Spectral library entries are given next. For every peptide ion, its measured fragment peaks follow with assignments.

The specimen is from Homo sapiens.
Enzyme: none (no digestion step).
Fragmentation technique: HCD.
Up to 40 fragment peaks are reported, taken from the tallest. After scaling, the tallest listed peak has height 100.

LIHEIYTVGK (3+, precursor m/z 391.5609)
110.072=35 = immonium H; 120.081=15; 129.102=41 = y1-H2O; 130.086=13 = y1-NH3; 136.076=100 = immonium Y; 147.113=22 = y1; 149.023=62; 167.033=10; 173.129=23 = int TV-CO; 183.113=15 = int TV-H2O
186.124=16 = y2-H2O; 187.107=9 = y2-NH3; 199.180=11 = a2; 201.124=14 = int TV; 204.135=92 = y2; 244.166=9; 251.125=9; 251.151=17 = int IH; 255.110=23; 267.109=26 = int HE
272.134=17; 289.688=16; 303.203=28 = y3; 340.670=19; 349.102=33; 364.234=32 = b3; 380.192=23 = int IHE; 383.195=29; 385.220=12 = b6^2; 404.250=36 = y4
408.189=12; 450.267=11; 464.263=11; 464.757=12; 465.283=16 = a4; 472.777=19; 473.754=17 = y8^2; 493.278=55 = b4; 567.315=11 = y5; 606.362=14 = b5
Probability: 0.99

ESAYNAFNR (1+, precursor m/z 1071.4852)
119.051=28; 119.072=19; 129.102=21; 136.076=18 = immonium Y; 138.055=19; 175.119=100 = y1; 178.266=93; 195.443=14; 213.853=13; 228.134=28
252.131=14; 272.137=28; 349.153=17 = int AYN; 404.256=13; 412.393=15; 419.204=17; 436.236=25 = y3; 456.242=17; 507.271=23 = y4; 525.331=14
548.197=17 = b5-NH3; 569.332=15; 604.283=30 = y5-NH3; 618.260=16 = b6-H2O; 620.244=13; 621.307=15 = y5; 636.262=24 = b6; 747.280=14; 763.108=14; 896.549=22
901.377=15; 942.447=45 = y8; 955.651=38; 956.631=33; 994.427=16; 1053.435=68; 1053.658=40; 1054.462=38 = prec-NH3; 1054.644=37; 1055.512=14
Probability: 0.99